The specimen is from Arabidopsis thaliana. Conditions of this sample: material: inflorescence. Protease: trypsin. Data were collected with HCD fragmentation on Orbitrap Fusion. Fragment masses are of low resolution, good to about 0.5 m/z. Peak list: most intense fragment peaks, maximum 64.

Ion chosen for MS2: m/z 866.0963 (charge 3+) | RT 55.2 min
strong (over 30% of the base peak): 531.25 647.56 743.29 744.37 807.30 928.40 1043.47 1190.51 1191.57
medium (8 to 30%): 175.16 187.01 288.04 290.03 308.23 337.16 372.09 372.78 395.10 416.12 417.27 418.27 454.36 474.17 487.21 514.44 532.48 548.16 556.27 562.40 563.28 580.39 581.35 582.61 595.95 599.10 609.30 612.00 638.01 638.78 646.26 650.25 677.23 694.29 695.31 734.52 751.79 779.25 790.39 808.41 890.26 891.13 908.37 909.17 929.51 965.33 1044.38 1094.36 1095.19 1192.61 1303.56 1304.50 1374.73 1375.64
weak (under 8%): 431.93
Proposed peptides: {"IGHSNANITGEQALFDGQPDLKDR": "confident"}
Modified residues: none; Mass error: -0.3 ppm; Intensity explained: 65%; Bonds covered: 18 of 23; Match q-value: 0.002
What each peak is: 743.29: y6, 928.40: y8, 531.25: y4, 1190.51: y10, 1043.47: y9, 647.56: b13^2, 807.30: b8, 744.37: y6+i, 175.16: y1, 929.51: y8+i, 308.23: b3, 694.29: b7, 612.00: b12^2, 1303.56: y11, 1374.73: y12, 418.27: y3, 290.03: y2, 1304.50: y11+i, 808.41: b8+i, 1375.64: y12+i, 908.37: b9, 1094.36: b11, 395.10: b4, 677.23: b7-17, 751.79: y13^2, 909.17: b9+i, 646.26: y5, 965.33: b10, 595.95: y10^2, 695.31: b7+i